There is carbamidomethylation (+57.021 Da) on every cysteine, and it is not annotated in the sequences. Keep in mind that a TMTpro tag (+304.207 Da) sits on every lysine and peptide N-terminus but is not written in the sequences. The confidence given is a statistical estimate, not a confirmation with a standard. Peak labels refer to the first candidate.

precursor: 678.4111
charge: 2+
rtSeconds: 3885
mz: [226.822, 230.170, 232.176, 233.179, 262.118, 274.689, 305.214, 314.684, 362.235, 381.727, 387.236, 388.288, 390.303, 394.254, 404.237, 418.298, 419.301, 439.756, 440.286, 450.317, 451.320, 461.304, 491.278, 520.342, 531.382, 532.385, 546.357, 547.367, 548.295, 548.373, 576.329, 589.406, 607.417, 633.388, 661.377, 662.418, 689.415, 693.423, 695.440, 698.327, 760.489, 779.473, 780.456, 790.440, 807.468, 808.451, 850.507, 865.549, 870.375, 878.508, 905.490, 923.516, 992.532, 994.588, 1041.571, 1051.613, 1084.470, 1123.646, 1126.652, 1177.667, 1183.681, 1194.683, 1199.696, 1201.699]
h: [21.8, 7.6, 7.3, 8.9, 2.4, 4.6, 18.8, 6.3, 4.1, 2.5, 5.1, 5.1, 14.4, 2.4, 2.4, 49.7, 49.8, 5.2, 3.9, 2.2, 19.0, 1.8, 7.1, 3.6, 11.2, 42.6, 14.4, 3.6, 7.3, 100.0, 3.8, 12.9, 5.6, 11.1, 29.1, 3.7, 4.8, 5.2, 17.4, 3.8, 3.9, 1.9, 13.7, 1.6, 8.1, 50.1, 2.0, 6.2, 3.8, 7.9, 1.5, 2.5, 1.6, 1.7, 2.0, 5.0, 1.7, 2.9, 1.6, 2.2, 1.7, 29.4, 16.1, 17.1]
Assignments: {"y1 +K": 451.32, "y2 +P": 548.37, "y3 +F": 695.44, "y5 +GL": 865.55, "y6 +E": 994.59, "b1 +G": 362.24, "b2 +E": 491.28, "b3 +G": 548.30, "b4 +L": 661.38, "b5 +F": 808.45, "b5-H2O": 790.44, "a4": 633.39, "a5": 780.46, "cleaved tag": 305.21}
Candidates, best first:
#1 GEGLFPK | 99%
Formula: C51[13C]14H104N10[15N]4O16; Calculated mass: 1354.8106 Da; Organism: Bdellovibrio bacteriovorus; Order not fixed by the main ion series: none

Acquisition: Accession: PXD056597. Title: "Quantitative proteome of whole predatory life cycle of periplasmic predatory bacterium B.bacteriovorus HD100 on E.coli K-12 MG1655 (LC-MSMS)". The sample was sourced from Bdellovibrio bacteriovorus HD100. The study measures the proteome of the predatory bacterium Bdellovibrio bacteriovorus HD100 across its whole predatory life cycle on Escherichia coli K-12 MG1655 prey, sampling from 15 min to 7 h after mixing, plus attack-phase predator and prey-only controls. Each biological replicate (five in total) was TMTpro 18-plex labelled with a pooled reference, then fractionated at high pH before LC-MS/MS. Sample conditions: strain: HD100 and K-12 MG1655; material: cell pellet; genotype: wild type; medium: Ca/HEPES buffer. The protein sample was treated with trypsin for digestion. For these measurements the instrument was Orbitrap Fusion Lumos.